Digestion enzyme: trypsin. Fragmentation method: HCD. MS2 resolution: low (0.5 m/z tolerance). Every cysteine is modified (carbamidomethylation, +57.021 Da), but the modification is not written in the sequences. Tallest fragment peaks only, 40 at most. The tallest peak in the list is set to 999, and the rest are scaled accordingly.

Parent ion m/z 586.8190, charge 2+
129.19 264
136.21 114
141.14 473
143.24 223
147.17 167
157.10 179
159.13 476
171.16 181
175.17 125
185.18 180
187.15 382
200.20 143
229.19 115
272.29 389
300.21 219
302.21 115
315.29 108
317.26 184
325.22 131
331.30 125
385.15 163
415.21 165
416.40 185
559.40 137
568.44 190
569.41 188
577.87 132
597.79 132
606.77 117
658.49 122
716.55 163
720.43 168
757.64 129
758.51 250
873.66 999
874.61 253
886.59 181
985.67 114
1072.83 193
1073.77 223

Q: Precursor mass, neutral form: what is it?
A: The calculation (m/z − 1.00728) × 2 returns 1171.623 Da.

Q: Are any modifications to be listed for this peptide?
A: No modifications to list.

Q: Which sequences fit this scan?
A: LWDAQVEALK
Match probability: 0.99

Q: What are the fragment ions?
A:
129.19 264 y1-H2O
136.21 114 ?
141.14 473 ?
143.24 223 ?
147.17 167 y1
157.10 179 ?
159.13 476 immonium W
171.16 181 ?
175.17 125 ?
185.18 180 ?
187.15 382 ?
200.20 143 ?
229.19 115 ?
272.29 389 a2
300.21 219 b2
302.21 115 ?
315.29 108 ?
317.26 184 ?
325.22 131 ?
331.30 125 y3
385.15 163 ?
415.21 165 b3
416.40 185 ?
559.40 137 y5
568.44 190 ?
569.41 188 ?
577.87 132 prec-H2O^2
597.79 132 ?
606.77 117 ?
658.49 122 ?
716.55 163 ?
720.43 168 ?
757.64 129 ?
758.51 250 y7
873.66 999 y8
874.61 253 y8 13C
886.59 181 ?
985.67 114 ?
1072.83 193 ?
1073.77 223 ?

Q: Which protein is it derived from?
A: AB hydrolase-1 domain-containing protein (DR_B0097, Q9RZM6), residues 94 to 103.

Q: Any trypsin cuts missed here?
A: None.

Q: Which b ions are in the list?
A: b2 and b3.